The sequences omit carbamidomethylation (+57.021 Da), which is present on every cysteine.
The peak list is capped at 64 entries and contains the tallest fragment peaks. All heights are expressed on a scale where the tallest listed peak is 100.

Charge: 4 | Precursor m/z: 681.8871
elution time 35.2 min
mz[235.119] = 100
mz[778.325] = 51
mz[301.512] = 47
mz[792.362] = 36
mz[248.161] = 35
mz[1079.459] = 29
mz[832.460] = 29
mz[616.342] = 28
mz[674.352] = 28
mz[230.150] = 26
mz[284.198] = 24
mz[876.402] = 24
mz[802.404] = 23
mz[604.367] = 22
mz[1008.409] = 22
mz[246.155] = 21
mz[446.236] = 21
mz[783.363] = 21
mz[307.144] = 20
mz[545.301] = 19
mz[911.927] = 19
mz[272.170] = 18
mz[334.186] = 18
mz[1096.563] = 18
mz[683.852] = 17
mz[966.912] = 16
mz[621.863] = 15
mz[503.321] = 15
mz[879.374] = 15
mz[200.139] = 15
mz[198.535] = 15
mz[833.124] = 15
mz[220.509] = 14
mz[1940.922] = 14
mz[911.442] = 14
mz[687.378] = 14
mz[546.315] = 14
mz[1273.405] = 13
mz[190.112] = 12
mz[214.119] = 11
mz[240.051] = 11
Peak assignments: b2 = 230.150, y2 = 248.161, y5 = 503.321, y6 = 604.367, y16++ = 832.460
Call: TKPHVNIGTIGHIDHGKTTLTAAITK 0.60

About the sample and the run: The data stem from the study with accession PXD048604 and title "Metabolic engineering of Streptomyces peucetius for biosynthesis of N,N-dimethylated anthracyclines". Source species: Streptomyces peucetius subsp. caesius. The digestion used trypsin. MS/MS on Q Exactive HF, fragmentation by HCD.